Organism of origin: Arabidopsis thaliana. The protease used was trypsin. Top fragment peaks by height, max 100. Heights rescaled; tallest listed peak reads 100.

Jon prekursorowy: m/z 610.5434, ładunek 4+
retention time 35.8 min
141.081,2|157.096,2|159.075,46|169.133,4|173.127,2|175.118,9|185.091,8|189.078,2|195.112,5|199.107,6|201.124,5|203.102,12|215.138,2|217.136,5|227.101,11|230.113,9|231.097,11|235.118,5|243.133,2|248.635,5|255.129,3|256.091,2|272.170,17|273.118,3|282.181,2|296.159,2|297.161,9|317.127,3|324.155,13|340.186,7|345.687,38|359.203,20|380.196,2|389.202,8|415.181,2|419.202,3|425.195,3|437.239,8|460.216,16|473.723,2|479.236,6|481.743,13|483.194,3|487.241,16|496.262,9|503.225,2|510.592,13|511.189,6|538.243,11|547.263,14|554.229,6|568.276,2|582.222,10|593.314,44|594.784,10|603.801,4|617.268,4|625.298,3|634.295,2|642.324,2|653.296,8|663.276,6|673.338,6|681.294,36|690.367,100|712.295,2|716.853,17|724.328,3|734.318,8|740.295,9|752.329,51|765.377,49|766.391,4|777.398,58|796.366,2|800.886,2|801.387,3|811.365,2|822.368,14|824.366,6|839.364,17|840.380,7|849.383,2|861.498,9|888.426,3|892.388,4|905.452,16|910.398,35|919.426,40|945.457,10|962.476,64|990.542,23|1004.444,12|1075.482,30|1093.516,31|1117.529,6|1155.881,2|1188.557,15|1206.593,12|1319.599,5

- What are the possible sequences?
  SAASDGNHVAPPELMGQSPPHSPR [99%]

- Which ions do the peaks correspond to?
  - 175.118: y1 +R
- 272.170: y2 +P
- 359.203: y3 +S
- 496.262: y4 +H
- 248.635: y4++
- 593.314: y5 +P
- 297.161: y5++
- 690.367: y6 +P
- 345.687: y6++
- 777.398: y7 +S
- 389.202: y7++
- 905.452: y8 +Q
- 962.476: y9 +G
- 481.743: y9++
- 1093.516: y10 +M
- 547.263: y10++
- 1206.593: y11 +L
- 603.801: y11++
- 716.853: y13++ +PE
- 765.377: y14++ +P
- 510.592: y14+++
- 159.075: b2 +SA
- 230.113: b3 +A
- 740.295: b8
- 839.364: b9 +V
- 910.398: b10 +A
- 479.236: y4-NH3
- 673.338: y6-NH3
- 380.196: y7-H2O++
- 888.426: y8-NH3
- 945.457: y9-NH3
- 892.388: b10-H2O
- 1075.482: b22-H2O++
- 712.295: a8
- 811.365: a9
- 157.096: internal-SP-CO
- 185.091: internal-SP
- 195.112: internal-PP
- 199.107: internal-PE-CO
- 215.138: internal-EL-CO
- 227.101: internal-PE
- 235.118: internal-PH
- 243.133: internal-EL
- 273.118: internal-GQS
- 317.127: internal-MGQ
- 324.155: internal-PPE
- 340.186: internal-PEL
- 419.202: internal-SPPH
- 437.239: internal-PPEL
- 568.276: internal-PPELM
- 625.298: internal-PPELMG

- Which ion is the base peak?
  The ion observed at m/z 690.367 is y6. It represents the last 6 residues (PPHSPR), charge 1+.

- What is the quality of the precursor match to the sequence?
  The m/z calculates to 610.5422, so the error is +2.0 ppm.

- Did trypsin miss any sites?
  The peptide contains none.

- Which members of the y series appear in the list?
  y1, y2, y3, y4, y5, y6, y7, y8, y9, y10, y11, y13 and y14.